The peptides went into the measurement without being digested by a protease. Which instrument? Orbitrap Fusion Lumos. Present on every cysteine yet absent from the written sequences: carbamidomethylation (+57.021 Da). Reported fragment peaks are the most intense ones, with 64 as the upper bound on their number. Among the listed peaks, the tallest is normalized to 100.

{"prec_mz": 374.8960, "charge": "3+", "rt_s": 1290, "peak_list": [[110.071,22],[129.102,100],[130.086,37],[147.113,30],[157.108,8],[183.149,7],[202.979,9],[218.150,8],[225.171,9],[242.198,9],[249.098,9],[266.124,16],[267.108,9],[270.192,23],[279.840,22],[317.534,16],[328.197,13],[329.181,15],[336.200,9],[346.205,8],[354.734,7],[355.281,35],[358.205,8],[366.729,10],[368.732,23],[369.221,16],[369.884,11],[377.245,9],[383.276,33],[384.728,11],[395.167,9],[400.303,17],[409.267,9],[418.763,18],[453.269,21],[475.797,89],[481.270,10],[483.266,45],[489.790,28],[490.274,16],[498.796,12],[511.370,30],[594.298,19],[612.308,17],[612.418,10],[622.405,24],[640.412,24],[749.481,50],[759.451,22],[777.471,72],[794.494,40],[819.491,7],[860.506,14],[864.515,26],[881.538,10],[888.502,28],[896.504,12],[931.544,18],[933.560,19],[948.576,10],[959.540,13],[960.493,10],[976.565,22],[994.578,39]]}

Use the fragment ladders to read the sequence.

Precursor m/z 374.8960 at 3+ works out to 1121.666 Da neutral mass.

y ions in order from the C-terminus, measured from water plus a proton (19.018):
y1 147.113: +128.095 = K
y2 218.150: +71.037 = A
y3 346.205: +128.055 = Q
y4 483.266: +137.061 = H
y5 612.308: +129.042 = E
From: last y ion; to: whole peptide (MH+); difference: 510.37 = a stretch that the mass alone does not identify

b series read N-terminus first; origin at a proton (1.007):
b2 270.192: +269.185 = a gap that fits L/I + R (order open)
b3 383.276: +113.084 = L/I
b4 511.370: +128.094 = K
b5 640.412: +129.042 = E
b6 777.471: +137.059 = H
b8 976.565: +199.094 = a gap that fits A + Q (order open)
From the final b ion to the full peptide (MH+, water subtracted): 128.10 = K

Together the steps give {269.185}LKEHQAK, with each open stretch written as its mass. Leu and Ile weigh the same, so both are written L.

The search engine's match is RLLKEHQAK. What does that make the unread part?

269.185 Da is RL, whose residues add up to 269.185.
Peptide mass: 1121.667 Da (calculated).

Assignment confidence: 99%
Explained peaks:
147.113  y1
218.150  y2
346.205  y3
483.266  y4
612.308  y5
270.192  b2
383.276  b3
511.370  b4
640.412  b5
777.471  b6
453.269  b7++
976.565  b8
129.102  y1-H2O
130.086  y1-NH3
328.197  y3-H2O
329.181  y3-NH3
594.298  y5-H2O
622.405  b5-H2O
888.502  b7-NH3
959.540  b8-NH3
242.198  a2
355.281  a3
612.418  a5
749.481  a6
948.576  a8
369.221  p-NH3+++
249.098  int(EH-H2O)
266.124  int(HQ)
267.108  int(EH)
395.167  int(EHQ)
110.071  immonium H